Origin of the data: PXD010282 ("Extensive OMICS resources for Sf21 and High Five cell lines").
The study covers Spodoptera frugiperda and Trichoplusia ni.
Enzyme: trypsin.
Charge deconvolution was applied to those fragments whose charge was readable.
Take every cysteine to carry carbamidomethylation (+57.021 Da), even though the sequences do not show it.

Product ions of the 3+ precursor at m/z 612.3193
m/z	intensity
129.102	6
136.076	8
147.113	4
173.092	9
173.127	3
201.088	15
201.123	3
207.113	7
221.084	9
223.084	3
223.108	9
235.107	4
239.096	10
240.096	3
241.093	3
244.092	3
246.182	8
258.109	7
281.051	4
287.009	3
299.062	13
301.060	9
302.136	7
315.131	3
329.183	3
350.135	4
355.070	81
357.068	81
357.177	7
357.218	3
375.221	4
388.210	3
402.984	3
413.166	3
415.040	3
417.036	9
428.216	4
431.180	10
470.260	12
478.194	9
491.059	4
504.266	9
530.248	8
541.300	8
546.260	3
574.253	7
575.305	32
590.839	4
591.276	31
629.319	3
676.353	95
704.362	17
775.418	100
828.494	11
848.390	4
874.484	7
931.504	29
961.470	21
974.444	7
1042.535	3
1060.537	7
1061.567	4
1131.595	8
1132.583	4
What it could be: {"YADQLIAEGVVTAEEVK": "high, 99%"}
Modifications: none
Elemental formula: C81H131N19O29
Mass error: +0.0 ppm
Share of listed intensity explained: 63%
Cleavages seen: 14 of 16
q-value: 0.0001
Taxon: Trichoplusia ni
Measured neutral mass: 1833.936 Da
What each peak is:
147.11,y1+ +K
246.18,y2+ +V
375.22,y3+ +E
504.27,y4+ +E
575.31,y5+ +A
676.35,y6+ +T
775.42,y7+ +V
388.21,y7++
874.48,y8+ +V
931.50,y9+ +G
1131.60,y11+ +AE
235.11,b2+ +YA
350.14,b3+ +D
478.19,b4+ +Q
591.28,b5+ +L
704.36,b6+ +I
961.47,b9+ +AEG
1060.54,b10+ +V
129.10,y1-H2O+
357.22,y3-H2O+
574.25,b5-NH3+
1042.54,b10-H2O+
207.11,a2+
173.09,int(TA)
173.13,int(VT-CO)
201.09,int(AE)
201.12,int(VT)
240.10,int(AEG-H2O)
244.09,int(DQ)
258.11,int(AEG)
302.14,int(TAE)
315.13,int(ADQ)
357.18,int(DQL)
428.22,int(ADQL)
431.18,int(TAEE)
470.26,int(DQLI)
136.08,Y immonium